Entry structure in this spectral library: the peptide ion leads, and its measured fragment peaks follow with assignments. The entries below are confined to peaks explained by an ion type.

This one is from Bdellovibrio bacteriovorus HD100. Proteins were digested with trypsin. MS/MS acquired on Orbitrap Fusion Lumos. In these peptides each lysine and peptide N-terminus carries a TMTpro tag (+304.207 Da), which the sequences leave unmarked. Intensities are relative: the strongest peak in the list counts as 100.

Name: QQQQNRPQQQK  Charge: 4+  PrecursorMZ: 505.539
226.119, 4 int PQ; 305.214, 51 cleaved tag; 405.278, 12 a1; 433.274, 100 b1; 451.321, 64 y1;
533.338, 6 a2; 544.304, 16 b6++; 544.829, 9 y6++; 561.330, 32 b2; 562.349, 15 y2-NH3;
579.378, 22 y2; 593.336, 10 y7-NH3++; 601.850, 39 y7++; 656.857, 19 b8++; 657.366, 24 y8-NH3++;
665.879, 33 y8++; 707.438, 5 y3; 712.379, 7 b9-NH3++; 720.890, 5 b9++; 721.390, 12 y9-NH3++;
729.907, 9 y9++
Probability: 0.99

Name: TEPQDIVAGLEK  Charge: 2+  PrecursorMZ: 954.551
406.262, 28 b1; 451.319, 47 y1; 535.302, 78 b2; 580.362, 27 y2; 750.464, 53 y4;
760.416, 16 b4; 821.505, 57 y5; 875.441, 100 b5; 920.568, 41 y6; 945.540, 33 parent-H2O++;
988.516, 20 b6; 1033.654, 26 y7; 1087.590, 43 b7; 1148.688, 14 y8; 1158.628, 26 b8;
1373.792, 41 y10; 1457.788, 20 b11
Probability: 0.99

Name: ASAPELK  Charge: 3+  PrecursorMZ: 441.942
199.107, 14 int PE-CO; 227.102, 22 int PE; 282.706, 2 y2++; 305.213, 15 cleaved tag; 340.187, 2 int PEL;
376.251, 19 b1; 386.748, 5 y4-H2O++; 395.752, 8 y4++; 435.288, 5 a2; 445.272, 14 b2-H2O;
451.319, 78 y1; 463.283, 49 b2; 506.325, 26 a3; 516.309, 16 b3-H2O; 534.320, 100 b3;
564.403, 49 y2; 675.435, 12 y3-H2O; 693.447, 20 y3; 732.419, 8 a5; 760.414, 27 b5
Probability: 0.99

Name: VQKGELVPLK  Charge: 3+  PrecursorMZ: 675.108
305.214, 7 cleaved tag; 331.231, 3 y3++; 376.287, 6 a1; 404.282, 15 b1; 451.319, 26 y1;
482.824, 7 b3++; 511.335, 4 b4++; 532.340, 6 b2; 564.403, 9 y2; 575.857, 42 b5++;
632.398, 60 b6++; 661.456, 100 y3; 681.932, 60 b7++; 730.456, 3 b8++; 746.489, 3 y8++;
760.524, 12 y4; 787.000, 3 b9++; 802.011, 2 y9-NH3++; 810.519, 7 y9++; 873.606, 4 y5;
1059.672, 6 y7; 1150.708, 6 b5; 1263.790, 9 b6; 1334.861, 2 a7; 1362.861, 14 b7
Probability: 0.99

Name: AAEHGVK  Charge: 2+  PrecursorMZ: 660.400
305.216, 62 cleaved tag; 348.255, 32 a1; 376.252, 71 b1; 447.290, 29 b2; 451.320, 100 y1;
548.336, 18 a3; 550.387, 14 y2; 576.332, 83 b3; 607.409, 90 y3; 713.392, 51 b4;
744.470, 53 y4; 770.414, 40 b5; 869.480, 56 b6; 873.512, 15 y5; 944.555, 18 y6
Probability: 0.99